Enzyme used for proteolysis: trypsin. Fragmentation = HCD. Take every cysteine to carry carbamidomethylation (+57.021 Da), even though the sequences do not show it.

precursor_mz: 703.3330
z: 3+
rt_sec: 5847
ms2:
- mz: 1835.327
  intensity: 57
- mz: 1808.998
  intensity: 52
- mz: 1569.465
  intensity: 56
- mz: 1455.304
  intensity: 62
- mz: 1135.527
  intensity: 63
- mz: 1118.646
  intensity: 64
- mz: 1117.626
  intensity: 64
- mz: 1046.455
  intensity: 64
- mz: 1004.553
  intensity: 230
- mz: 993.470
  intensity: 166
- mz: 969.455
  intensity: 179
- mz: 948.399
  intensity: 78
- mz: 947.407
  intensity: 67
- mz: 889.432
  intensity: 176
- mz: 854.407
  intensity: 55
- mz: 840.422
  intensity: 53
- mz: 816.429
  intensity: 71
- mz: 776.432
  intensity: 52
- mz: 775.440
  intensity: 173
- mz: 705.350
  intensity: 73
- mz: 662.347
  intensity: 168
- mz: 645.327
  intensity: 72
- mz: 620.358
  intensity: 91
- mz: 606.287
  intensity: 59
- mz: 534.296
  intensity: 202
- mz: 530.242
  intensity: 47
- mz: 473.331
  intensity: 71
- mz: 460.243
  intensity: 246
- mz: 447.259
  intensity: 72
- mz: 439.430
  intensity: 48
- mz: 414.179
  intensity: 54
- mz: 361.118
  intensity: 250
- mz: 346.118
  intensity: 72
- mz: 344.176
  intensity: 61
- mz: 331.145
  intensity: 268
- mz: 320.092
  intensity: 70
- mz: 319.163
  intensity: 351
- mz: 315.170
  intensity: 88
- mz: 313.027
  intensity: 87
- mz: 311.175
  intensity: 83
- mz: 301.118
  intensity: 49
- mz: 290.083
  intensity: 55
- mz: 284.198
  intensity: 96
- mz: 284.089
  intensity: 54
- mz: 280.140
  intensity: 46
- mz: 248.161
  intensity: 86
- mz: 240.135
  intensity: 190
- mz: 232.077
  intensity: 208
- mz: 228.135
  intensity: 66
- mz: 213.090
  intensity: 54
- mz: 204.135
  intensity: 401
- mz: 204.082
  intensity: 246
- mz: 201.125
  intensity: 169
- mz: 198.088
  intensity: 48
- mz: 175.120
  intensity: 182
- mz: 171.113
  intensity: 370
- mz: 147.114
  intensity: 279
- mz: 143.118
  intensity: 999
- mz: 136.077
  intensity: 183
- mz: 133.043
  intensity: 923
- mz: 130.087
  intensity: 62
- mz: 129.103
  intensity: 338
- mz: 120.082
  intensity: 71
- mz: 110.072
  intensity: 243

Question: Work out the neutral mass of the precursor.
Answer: Neutral mass = 3 × (m/z − 1.00728) = 2106.977 Da.

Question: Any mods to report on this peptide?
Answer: Yes. Modification(s): deamidation on N17.

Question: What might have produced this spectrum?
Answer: GLCAECGQDLTQLQSKN[Deamidated]GK
Probability: 99%
Other contenders: none found

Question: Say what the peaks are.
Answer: 147.114 y1, 204.135 y2, 319.163 y3, 447.259 y4, 534.296 y5, 662.347 y6, 775.440 y7, 1004.553 y9, 1117.626 y10, 889.432 y16++, 969.455 y17++, 171.113 b2, 331.145 b3, 129.103 y1-H2O, 130.087 y1-NH3, 645.327 y6-NH3, 143.118 a2, 204.082 int. CA-CO, 232.077 int. CA, 290.083 int. EC, 301.118 int. GQD, 346.118 int. CGQ, 361.118 int. CAE, 133.043 immonium C(cam)